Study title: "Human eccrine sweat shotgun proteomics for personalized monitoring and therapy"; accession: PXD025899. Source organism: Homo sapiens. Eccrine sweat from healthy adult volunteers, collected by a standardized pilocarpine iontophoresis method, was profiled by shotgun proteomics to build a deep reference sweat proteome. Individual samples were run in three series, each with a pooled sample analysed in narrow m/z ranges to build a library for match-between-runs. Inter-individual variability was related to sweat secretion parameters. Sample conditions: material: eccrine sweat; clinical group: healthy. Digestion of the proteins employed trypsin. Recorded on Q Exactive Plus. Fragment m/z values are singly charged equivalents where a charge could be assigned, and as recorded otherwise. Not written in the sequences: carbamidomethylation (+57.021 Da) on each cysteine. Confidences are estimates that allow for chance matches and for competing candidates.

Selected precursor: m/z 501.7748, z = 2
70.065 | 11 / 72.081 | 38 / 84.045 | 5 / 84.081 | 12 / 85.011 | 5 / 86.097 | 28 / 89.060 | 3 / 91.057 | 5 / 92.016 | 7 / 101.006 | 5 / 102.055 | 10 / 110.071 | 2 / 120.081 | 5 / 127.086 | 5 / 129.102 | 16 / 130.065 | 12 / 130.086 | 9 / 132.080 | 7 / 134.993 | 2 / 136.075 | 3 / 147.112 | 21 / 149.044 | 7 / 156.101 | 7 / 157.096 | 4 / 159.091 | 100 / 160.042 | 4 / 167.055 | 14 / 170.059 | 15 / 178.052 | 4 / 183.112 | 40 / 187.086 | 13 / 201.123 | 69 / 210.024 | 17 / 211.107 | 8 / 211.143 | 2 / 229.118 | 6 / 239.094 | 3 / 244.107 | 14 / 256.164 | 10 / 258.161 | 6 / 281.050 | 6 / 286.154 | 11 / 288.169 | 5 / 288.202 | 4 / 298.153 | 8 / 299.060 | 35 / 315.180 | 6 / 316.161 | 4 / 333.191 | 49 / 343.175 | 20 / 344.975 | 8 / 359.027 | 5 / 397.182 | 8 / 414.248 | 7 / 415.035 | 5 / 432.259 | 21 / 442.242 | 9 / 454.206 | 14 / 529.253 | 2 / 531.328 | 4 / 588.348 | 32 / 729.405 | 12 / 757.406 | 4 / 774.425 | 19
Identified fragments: V immonium 72.081 | E-H2O immonium 84.045 | K-NH3 immonium 84.081 | a1 102.055 | y1-H2O 129.102 | y1-NH3 130.086 | y1 147.112 | internal GV 157.096 | W immonium 159.091 | a2 201.123 | b2-H2O 211.107 | b2 229.118 | internal WG 244.107 | internal GVV 256.164 | internal VW-CO 258.161 | internal VW 286.154 | y2-H2O 315.180 | y2-NH3 316.161 | y2 333.191 | internal VWG 343.175 | b3-H2O 397.182 | y3-H2O 414.248 | y3 432.259 | internal VWGV 442.242 | b4-H2O 454.206 | y4 531.328 | y5 588.348 | y6-NH3 757.406 | y6 774.425
ID: EVWGVVWK
Confidence: very strong
Other candidates: none close
PTMs: none
Molecular formula: C50H71N11O11
Precursor mass error: +1.6 ppm
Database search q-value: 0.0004
Taxon: Homo sapiens
Precursor neutral mass: 1001.535 Da
Residues the ladder does not order: E1-V2